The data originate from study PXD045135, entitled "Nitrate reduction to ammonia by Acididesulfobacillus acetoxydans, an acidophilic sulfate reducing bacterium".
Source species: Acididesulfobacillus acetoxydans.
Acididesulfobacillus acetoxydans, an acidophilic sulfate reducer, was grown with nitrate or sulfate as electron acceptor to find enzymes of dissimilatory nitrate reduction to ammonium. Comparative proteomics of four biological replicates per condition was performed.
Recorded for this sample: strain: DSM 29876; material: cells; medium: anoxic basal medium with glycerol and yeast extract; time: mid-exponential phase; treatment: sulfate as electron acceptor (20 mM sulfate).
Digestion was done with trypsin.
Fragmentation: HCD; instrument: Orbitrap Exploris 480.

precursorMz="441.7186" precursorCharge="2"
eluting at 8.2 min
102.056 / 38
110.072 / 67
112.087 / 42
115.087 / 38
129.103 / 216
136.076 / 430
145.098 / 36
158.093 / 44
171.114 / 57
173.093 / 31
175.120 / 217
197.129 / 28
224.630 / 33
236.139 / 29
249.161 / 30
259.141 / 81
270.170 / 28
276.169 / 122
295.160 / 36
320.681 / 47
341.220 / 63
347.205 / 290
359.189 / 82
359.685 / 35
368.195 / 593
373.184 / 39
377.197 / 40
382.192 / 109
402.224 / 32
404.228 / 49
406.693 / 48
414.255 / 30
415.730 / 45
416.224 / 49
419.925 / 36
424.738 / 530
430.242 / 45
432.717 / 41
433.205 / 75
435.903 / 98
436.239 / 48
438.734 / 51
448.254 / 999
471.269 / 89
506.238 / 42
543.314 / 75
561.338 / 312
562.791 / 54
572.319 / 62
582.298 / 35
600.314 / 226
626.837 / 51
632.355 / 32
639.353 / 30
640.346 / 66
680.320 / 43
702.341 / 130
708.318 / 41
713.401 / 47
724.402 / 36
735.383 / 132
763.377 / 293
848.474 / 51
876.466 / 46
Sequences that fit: no peptide assigned